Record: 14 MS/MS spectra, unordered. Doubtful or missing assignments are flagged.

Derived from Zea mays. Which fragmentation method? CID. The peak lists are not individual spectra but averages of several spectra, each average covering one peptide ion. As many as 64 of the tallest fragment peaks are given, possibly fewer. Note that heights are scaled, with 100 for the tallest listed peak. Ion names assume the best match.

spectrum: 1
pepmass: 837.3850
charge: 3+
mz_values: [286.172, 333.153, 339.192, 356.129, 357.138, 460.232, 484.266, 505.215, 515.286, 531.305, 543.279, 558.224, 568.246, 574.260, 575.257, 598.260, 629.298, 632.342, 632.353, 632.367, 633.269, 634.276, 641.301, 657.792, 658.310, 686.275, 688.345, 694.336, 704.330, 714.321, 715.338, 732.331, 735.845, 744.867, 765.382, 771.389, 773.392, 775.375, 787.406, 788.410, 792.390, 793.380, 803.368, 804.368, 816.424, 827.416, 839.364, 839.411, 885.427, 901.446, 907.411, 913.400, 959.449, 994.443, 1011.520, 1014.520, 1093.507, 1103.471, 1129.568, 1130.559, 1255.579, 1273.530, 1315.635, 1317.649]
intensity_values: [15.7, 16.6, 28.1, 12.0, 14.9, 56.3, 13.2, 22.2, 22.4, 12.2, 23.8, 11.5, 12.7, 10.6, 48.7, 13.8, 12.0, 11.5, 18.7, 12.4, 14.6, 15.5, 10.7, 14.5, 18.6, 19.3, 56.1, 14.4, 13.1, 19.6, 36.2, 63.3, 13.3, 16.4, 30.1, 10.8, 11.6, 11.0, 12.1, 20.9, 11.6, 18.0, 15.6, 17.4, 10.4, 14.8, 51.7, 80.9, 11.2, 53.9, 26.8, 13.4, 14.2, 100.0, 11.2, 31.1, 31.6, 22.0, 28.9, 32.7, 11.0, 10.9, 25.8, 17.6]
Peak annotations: 531.305: y5, 632.367: y6, 792.390: y7, 907.411: y8, 994.443: y9, 1093.507: y10, 704.330: y12^2, 505.215: b5, 633.269: b6, 732.331: b7, 803.368: b8, 1103.471: b11, 775.375: y7-NH3, 714.321: b7-H2O, 715.338: b7-NH3, 333.153: GFQ internal
Hits:
1) GGWGFQVADQGWQVSDC[+57.0215]TAEALK (99%)
Monoisotopic mass: 2509.1332 Da
Share of listed intensity explained: 29%

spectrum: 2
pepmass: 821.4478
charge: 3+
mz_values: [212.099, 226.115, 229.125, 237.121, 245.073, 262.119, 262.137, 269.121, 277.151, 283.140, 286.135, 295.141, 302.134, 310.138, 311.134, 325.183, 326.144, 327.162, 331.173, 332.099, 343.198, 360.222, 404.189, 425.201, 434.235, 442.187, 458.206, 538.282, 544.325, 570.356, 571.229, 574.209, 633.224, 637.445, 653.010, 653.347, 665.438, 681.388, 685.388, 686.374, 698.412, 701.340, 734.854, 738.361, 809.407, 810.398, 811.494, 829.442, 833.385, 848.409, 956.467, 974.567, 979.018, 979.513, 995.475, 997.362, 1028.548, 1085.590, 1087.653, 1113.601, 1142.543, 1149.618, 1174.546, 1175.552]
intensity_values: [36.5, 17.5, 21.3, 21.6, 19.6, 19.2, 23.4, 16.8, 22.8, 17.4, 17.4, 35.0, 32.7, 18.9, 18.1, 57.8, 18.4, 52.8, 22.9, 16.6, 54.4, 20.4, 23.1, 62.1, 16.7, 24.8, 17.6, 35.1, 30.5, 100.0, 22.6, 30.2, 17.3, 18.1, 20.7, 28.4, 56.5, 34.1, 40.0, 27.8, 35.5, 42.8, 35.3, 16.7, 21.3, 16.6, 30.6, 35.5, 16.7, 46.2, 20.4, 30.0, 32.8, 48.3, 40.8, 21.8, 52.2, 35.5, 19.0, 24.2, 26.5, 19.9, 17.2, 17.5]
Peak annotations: 237.121: y2, 665.438: b6, 974.567: b9, 1087.653: b10, 544.325: b10^2, 829.442: b15^2, 979.018: b18^2, 1028.548: b19^2, 1113.601: b21^2, 637.445: a6, 979.513: b18^2 iso1
Hits:
1) GKRPLLPPDLPQTDEIADVIGAF (90%)
Monoisotopic mass: 2461.3217 Da
Share of listed intensity explained: 20%
Protein match: Phosphoenolpyruvate carboxylase 1 (PEP1, P04711)

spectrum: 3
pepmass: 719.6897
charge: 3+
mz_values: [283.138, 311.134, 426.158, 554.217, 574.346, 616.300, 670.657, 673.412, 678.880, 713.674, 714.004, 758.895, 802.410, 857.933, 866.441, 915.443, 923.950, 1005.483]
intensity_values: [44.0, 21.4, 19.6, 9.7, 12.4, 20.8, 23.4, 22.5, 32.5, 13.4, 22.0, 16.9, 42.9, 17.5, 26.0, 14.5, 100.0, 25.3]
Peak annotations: 574.346: y6, 673.412: y7, 678.880: y13^2, 758.895: y14^2, 802.410: y15^2, 866.441: y16^2, 923.950: y17^2, 616.300: y17^3, 1005.483: y18^2, 670.657: y18^3, 311.134: b2, 426.158: b3, 554.217: b4, 915.443: y17-NH3^2, 283.138: a2, 713.674: precursor-H2O^3, 714.004: precursor-NH3^3
Hits:
1) FYDQSC[+57.0215]PHAQHIVASIVGK (90%)
Monoisotopic mass: 2156.0473 Da
Share of listed intensity explained: 96%

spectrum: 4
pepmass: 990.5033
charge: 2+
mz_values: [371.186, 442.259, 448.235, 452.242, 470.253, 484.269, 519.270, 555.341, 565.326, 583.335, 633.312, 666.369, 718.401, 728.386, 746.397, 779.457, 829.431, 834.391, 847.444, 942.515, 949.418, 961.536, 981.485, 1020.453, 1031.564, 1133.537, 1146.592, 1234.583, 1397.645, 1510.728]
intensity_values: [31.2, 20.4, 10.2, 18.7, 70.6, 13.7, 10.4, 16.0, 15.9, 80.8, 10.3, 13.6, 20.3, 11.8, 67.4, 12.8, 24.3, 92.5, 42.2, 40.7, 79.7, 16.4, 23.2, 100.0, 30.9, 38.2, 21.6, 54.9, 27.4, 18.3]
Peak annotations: 448.235: y4, 519.270: y5, 834.391: y8, 949.418: y9, 1020.453: y10, 1133.537: y11, 1234.583: y12, 1397.645: y13, 1510.728: y14, 371.186: b4, 470.253: b5, 583.335: b6, 746.397: b7, 847.444: b8, 1031.564: b10, 1146.592: b11, 452.242: b5-H2O, 565.326: b6-H2O, 728.386: b7-H2O, 829.431: b8-H2O, 942.515: b9-H2O, 442.259: a5, 555.341: a6, 718.401: a7, 981.485: precursor-H2O^2
Hits:
1) EGALVLYTLADPSMAEATK (99%)
Monoisotopic mass: 1978.9921 Da
Share of listed intensity explained: 94%
Protein match: Pyruvate, phosphate dikinase regulatory protein, chloroplastic (PDRP1, Q195N6)

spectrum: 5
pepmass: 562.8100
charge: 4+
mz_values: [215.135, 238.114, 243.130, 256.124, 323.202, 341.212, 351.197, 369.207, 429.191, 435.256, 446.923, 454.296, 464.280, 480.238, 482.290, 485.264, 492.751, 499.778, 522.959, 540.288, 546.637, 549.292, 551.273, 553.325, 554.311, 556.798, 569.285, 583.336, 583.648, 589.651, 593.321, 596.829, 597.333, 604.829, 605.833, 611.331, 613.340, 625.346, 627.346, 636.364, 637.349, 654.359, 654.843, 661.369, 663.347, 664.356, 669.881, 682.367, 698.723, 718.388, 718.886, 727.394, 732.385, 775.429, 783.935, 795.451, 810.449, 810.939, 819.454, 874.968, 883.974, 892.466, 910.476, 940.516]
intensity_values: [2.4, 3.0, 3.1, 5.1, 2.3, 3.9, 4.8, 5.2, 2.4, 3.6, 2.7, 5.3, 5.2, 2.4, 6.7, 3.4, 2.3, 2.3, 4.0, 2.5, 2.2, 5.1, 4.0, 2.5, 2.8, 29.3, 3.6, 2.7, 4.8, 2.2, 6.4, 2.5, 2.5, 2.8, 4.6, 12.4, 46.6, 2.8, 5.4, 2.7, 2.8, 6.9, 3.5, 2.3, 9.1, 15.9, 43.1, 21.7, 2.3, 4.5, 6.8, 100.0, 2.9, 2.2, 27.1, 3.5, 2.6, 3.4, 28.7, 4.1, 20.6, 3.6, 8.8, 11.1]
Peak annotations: 435.256: y7^2, 499.778: y8^2, 556.798: y9^2, 613.340: y10^2, 669.881: y11^2, 446.923: y11^3, 727.394: y12^2, 485.264: y12^3, 783.935: y13^2, 522.959: y13^3, 819.454: y14^2, 546.637: y14^3, 883.974: y15^2, 589.651: y15^3, 940.516: y16^2, 627.346: y16^3, 698.723: y18^3, 256.124: b3, 369.207: b4, 482.290: b5, 611.331: b6, 682.367: b7, 795.451: b8, 910.476: b9, 429.191: y4-NH3, 604.829: y10-NH3^2, 661.369: y11-NH3^2, 718.388: y12-H2O^2, 718.886: y12-NH3^2, 775.429: y13-NH3^2, 810.449: y14-H2O^2, 810.939: y14-NH3^2, 874.968: y15-H2O^2, 238.114: b3-H2O, 351.197: b4-H2O, 464.280: b5-H2O, 593.321: b6-H2O, 664.356: b7-H2O, 892.466: b9-H2O
Hits:
1) GPTLLEALDLINEPK[+42.0106]RPSDK (70%)
2) GPTLLEALDLINEPKRPSDK[+42.0106] (25%)
The site of the modification is ambiguous.
Protein match: Elongation factor 1-alpha (EF1A, Q41803)

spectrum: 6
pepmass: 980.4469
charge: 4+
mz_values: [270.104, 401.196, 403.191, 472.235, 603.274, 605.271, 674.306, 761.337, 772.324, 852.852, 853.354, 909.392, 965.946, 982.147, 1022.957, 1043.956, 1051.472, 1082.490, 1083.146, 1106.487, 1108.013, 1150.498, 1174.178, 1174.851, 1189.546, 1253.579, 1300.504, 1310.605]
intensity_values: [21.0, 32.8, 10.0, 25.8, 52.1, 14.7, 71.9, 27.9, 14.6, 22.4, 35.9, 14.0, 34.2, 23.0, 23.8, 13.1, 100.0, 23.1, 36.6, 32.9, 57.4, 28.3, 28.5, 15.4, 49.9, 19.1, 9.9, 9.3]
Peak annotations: 965.946: y17^2, 1022.957: y18^2, 1051.472: y19^2, 1108.013: y20^2, 1189.546: y21^2, 1253.579: y22^2, 1082.490: y28^3, 401.196: b4, 472.235: b5, 603.274: b6, 674.306: b7, 761.337: b8, 1300.504: b12, 270.104: b3-H2O
Hits:
1) GTEIAMASYC[+57.0215]SELQYLGNPITNHVQSAEQHNQDVN (90%)
Monoisotopic mass: 3917.7585 Da
Share of listed intensity explained: 65%

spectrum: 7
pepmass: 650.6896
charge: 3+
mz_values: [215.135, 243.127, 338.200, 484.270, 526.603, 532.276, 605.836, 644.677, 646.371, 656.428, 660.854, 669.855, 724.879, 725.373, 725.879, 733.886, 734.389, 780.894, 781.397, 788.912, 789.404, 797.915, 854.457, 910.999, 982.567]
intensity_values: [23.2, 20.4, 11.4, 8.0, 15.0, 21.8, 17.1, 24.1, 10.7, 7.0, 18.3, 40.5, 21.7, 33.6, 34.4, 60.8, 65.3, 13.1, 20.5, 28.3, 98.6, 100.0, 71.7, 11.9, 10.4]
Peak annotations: 646.371: y5, 669.855: y11^2, 733.886: y12^2, 797.915: y13^2, 532.276: y13^3, 910.999: y15^2, 243.127: b2, 484.270: b4, 854.457: b7, 660.854: y11-H2O^2, 724.879: y12-H2O^2, 725.373: y12-NH3^2, 788.912: y13-H2O^2, 789.404: y13-NH3^2, 338.200: b3-H2O, 215.135: a2, 644.677: precursor-H2O^3, 725.879: y12-NH3^2 iso1, 734.389: y12^2 iso1
Hits:
1) ELIQQELDHVVEELKK (90%)
Monoisotopic mass: 1949.0470 Da
Share of listed intensity explained: 89%

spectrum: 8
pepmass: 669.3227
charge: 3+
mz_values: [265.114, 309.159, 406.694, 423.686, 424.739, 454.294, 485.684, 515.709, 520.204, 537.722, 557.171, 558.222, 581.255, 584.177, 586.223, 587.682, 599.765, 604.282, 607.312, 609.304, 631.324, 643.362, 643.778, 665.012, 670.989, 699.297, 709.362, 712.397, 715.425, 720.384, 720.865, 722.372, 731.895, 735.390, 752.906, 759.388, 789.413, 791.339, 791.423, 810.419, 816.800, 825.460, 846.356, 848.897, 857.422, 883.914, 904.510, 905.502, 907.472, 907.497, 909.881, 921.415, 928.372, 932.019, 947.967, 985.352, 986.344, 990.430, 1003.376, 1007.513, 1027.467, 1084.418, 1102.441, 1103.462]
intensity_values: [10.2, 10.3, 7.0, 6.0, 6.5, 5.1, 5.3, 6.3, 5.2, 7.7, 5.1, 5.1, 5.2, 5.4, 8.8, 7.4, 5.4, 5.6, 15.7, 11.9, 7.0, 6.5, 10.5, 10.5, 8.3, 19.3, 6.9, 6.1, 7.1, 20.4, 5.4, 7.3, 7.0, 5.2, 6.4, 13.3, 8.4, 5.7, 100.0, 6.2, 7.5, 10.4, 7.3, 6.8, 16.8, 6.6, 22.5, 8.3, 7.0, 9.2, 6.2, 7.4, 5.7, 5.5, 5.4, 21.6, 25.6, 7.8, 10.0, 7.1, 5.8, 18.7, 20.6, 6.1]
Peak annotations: 607.312: y5, 720.384: y6, 791.423: y7, 904.510: y8, 720.865: y13^2, 857.422: y16^2, 1003.376: b9, 1102.441: b10, 643.778: b12^2, 643.362: y12-H2O^2, 848.897: y16-NH3^2, 985.352: b9-H2O, 986.344: b9-NH3, 1084.418: b10-H2O, 599.765: b11-NH3^2, 921.415: b17-H2O^2, 265.114: a2, 905.502: y8 iso1, 1103.462: b10 iso1
Hits:
1) EYN[+0.9840]ASHADNVIAIMLDTK (75%)
2) EYNASHADN[+0.9840]VIAIMLDTK (10%)
The site of the modification is ambiguous.

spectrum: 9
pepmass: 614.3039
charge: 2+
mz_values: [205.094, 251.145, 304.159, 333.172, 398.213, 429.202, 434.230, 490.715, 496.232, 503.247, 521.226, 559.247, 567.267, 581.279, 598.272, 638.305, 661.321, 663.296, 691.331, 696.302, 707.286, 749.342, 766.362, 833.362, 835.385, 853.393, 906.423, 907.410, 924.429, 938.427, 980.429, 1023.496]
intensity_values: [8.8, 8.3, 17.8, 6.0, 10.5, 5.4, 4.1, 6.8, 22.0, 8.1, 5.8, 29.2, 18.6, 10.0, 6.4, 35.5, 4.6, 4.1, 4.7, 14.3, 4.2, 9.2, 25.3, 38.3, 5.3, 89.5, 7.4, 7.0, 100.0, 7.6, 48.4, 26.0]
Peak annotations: 333.172: y3, 496.232: y4, 567.267: y5, 638.305: y6, 766.362: y7, 853.393: y8, 924.429: y9, 1023.496: y10, 205.094: b2, 304.159: b3, 661.321: b7, 749.342: y7-NH3, 835.385: y8-H2O, 906.423: y9-H2O, 907.410: y9-NH3, 503.247: y10-H2O^2
Hits:
1) GFVASQAAYADK (99%)
Monoisotopic mass: 1226.5932 Da
Share of listed intensity explained: 65%

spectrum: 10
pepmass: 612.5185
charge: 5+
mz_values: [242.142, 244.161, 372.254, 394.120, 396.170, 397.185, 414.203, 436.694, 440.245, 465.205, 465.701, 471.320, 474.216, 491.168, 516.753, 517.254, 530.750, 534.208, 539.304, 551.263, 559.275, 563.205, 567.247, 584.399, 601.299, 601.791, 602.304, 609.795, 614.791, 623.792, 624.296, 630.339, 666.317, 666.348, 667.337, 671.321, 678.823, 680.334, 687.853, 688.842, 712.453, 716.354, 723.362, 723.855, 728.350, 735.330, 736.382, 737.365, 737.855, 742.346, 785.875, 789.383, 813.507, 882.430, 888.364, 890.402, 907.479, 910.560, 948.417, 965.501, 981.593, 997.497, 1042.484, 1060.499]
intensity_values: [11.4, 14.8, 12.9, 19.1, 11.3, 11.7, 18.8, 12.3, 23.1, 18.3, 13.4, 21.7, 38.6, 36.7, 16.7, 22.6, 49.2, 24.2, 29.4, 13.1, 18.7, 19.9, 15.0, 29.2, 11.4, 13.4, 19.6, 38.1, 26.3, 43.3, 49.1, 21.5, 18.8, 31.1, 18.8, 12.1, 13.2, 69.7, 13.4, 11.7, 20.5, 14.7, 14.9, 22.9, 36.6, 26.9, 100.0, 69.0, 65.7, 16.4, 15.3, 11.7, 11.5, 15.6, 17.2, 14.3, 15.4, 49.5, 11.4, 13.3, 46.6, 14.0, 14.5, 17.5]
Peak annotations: 244.161: y2, 372.254: y3, 471.320: y4, 584.399: y5, 712.453: y6, 813.507: y7, 910.560: y8, 981.593: y9, 630.339: y11^2, 687.853: y12^2, 736.382: y13^2, 567.247: b6, 666.317: b7, 890.402: b9, 474.216: b10^2, 1060.499: b11, 530.750: b11^2, 623.792: b12^2, 680.334: b13^2, 737.855: b14^2, 735.330: b8-H2O, 436.694: b9-H2O^2, 465.205: b10-H2O^2, 1042.484: b11-H2O, 614.791: b12-H2O^2, 671.321: b13-H2O^2, 785.875: b15-NH3^2, 242.142: QL internal, 394.120: DYD internal, 440.245: PTQL internal, 491.168: PDYD internal, 539.304: PTQLV internal, 465.701: b10-H2O^2 iso1, 624.296: b12^2 iso1
Hits:
1) EGAHTAVSHGLWLN[+0.9840]IPDYDAPTQLVKPK (99%)
Monoisotopic mass: 3057.5560 Da
Share of listed intensity explained: 63%
Protein match: Probable UDP-arabinopyranose mutase 1 (UPTG, P80607)

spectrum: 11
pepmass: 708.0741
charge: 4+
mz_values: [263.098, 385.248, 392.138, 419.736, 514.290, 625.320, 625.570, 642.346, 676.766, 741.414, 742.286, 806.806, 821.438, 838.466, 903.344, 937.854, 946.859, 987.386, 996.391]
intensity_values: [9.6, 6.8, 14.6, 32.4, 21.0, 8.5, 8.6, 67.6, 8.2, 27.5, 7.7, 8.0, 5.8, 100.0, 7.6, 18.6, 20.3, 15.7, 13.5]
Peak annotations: 385.248: y3, 514.290: y4, 642.346: y5, 741.414: y6, 838.466: y7, 419.736: y7^2, 263.098: b2, 392.138: b3, 903.344: b18^2, 946.859: b19^2, 996.391: b20^2, 625.320: y5-NH3, 821.438: y7-NH3, 937.854: b19-H2O^2, 987.386: b20-H2O^2
Hits:
1) FDEMSETSSSHGGHTSAGSVPVQELPR (90%)
Monoisotopic mass: 2828.2671 Da
Share of listed intensity explained: 92%

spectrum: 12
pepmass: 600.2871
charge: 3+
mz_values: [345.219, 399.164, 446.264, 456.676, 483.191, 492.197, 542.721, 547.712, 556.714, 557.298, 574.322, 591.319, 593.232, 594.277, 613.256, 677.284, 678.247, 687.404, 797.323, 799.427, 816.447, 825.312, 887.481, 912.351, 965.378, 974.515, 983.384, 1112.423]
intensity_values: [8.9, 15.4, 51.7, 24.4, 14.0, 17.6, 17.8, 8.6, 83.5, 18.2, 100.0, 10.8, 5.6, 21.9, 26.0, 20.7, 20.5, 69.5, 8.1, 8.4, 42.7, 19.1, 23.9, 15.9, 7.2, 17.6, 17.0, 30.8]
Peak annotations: 345.219: y3, 446.264: y4, 574.322: y5, 687.404: y6, 816.447: y7, 887.481: y8, 974.515: y9, 678.247: b7, 825.312: b8, 912.351: b9, 456.676: b9^2, 983.384: b10, 492.197: b10^2, 1112.423: b11, 556.714: b11^2, 613.256: b12^2, 677.284: b13^2, 557.298: y5-NH3, 799.427: y7-NH3, 965.378: b10-H2O, 483.191: b10-H2O^2, 547.712: b11-H2O^2, 797.323: a8, 594.277: precursor-H2O^3
Hits:
1) GSSHDHGFSAEIQTLGR (99%)
Monoisotopic mass: 1797.8394 Da
Share of listed intensity explained: 93%

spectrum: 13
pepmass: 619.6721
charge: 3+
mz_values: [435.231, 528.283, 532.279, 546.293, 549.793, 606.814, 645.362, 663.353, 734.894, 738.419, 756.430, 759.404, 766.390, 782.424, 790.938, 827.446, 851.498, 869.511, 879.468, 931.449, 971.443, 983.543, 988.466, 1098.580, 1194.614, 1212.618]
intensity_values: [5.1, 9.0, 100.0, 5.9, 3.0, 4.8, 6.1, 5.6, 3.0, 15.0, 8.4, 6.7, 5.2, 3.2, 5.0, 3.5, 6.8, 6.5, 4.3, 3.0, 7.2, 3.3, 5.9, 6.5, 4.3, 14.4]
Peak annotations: 435.231: y3, 532.279: y4, 645.362: y5, 759.404: y6, 931.449: y8, 988.466: y9, 790.938: y14^2, 546.293: b4, 756.430: b6, 869.511: b7, 1098.580: b10, 549.793: b10^2, 1212.618: b11, 606.814: b11^2, 663.353: b12^2, 971.443: y9-NH3, 782.424: y14-NH3^2, 528.283: b4-H2O, 738.419: b6-H2O, 851.498: b7-H2O, 1194.614: b11-H2O
Hits:
1) EFIRPILGGDNIPYPR (99%)
Monoisotopic mass: 1855.9945 Da
Share of listed intensity explained: 92%

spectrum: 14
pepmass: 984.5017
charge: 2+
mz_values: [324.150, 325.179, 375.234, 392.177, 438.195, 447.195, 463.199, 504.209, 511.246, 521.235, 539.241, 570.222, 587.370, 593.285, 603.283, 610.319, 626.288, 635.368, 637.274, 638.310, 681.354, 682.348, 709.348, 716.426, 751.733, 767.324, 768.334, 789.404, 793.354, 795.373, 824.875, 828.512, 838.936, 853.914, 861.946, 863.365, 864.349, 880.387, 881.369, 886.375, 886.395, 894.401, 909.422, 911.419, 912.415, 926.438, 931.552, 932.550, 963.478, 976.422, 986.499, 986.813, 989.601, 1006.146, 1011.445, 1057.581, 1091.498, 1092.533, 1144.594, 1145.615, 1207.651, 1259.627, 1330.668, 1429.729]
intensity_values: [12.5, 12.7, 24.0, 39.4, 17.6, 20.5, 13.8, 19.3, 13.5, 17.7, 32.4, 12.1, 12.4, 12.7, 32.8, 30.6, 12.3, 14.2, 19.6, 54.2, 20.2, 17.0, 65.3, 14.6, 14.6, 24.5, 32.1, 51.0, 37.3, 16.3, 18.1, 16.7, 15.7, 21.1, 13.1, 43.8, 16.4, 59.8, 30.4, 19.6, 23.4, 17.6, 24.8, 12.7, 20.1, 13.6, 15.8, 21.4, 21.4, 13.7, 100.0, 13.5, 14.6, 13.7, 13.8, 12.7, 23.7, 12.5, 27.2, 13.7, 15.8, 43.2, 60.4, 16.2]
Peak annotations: 587.370: y5, 828.512: y8, 1057.581: y10, 1144.594: y11, 1259.627: y12, 1330.668: y13, 1429.729: y14, 392.177: b3, 539.241: b4, 638.310: b5, 709.348: b6, 911.419: b8, 521.235: b4-H2O, 894.401: b8-NH3, 511.246: a4, 610.319: a5, 681.354: a6, 682.348: a6 iso1, 1145.615: y11 iso1
Hits:
1) EYVFVAN[+0.9840]SDNLGAIVDIK (95%)
Monoisotopic mass: 1966.9888 Da
Share of listed intensity explained: 34%